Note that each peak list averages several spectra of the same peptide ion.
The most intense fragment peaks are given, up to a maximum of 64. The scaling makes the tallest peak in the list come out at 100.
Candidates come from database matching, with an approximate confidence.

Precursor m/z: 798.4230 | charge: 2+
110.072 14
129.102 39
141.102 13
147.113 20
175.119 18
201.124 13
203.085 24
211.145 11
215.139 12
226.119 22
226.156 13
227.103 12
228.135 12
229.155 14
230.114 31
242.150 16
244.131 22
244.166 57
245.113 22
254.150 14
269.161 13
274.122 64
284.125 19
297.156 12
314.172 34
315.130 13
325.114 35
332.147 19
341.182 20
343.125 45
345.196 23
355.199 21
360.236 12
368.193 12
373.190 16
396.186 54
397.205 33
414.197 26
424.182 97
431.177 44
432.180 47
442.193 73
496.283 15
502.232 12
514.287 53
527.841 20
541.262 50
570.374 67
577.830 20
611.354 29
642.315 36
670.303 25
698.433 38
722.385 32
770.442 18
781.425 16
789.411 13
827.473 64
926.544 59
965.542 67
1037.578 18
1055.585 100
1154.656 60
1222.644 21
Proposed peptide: Q[Gln->pyro-Glu]SGSVVEVEQPLRGK
Est. probability: 0.99
Calculated monoisotopic mass: 1594.8315 Da
Protein: Formyl-CoA:oxalate CoA-transferase (frc, P69902)
Protein's organism: Escherichia coli
Stretches of unproven order: Q1-S4, P11-L12, R13-G14
Annotation:
110.072 14 unknown
129.102 39 y1-H2O+
141.102 13 unknown
147.113 20 y1+
175.119 18 unknown
201.124 13 unknown
203.085 24 unknown
211.145 11 int(PL)
215.139 12 unknown
226.119 22 int(QP)
226.156 13 unknown
227.103 12 unknown
228.135 12 unknown
229.155 14 unknown
230.114 31 unknown
242.150 16 unknown
244.131 22 int(GSV)
244.166 57 unknown
245.113 22 unknown
254.150 14 unknown
269.161 13 unknown
274.122 64 unknown
284.125 19 unknown
297.156 12 unknown
314.172 34 unknown
315.130 13 a4+
325.114 35 b4-H2O+
332.147 19 unknown
341.182 20 unknown
343.125 45 b4+
345.196 23 unknown
355.199 21 unknown
360.236 12 y3+
368.193 12 unknown
373.190 16 unknown
396.186 54 unknown
397.205 33 unknown
414.197 26 a5+
424.182 97 b5-H2O+
431.177 44 unknown
432.180 47 unknown
442.193 73 b5+
496.283 15 unknown
502.232 12 unknown
514.287 53 unknown
527.841 20 unknown
541.262 50 b6+
570.374 67 y5+
577.830 20 y10++
611.354 29 unknown
642.315 36 a7+
670.303 25 b7+
698.433 38 y6+
722.385 32 unknown
770.442 18 unknown
781.425 16 unknown
789.411 13 precursor-H2O++
827.473 64 y7+
926.544 59 y8+
965.542 67 unknown
1037.578 18 y9-H2O+
1055.585 100 y9+
1154.656 60 y10+
1222.644 21 unknown

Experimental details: The sample was obtained from Escherichia coli. The fragments were produced by HCD.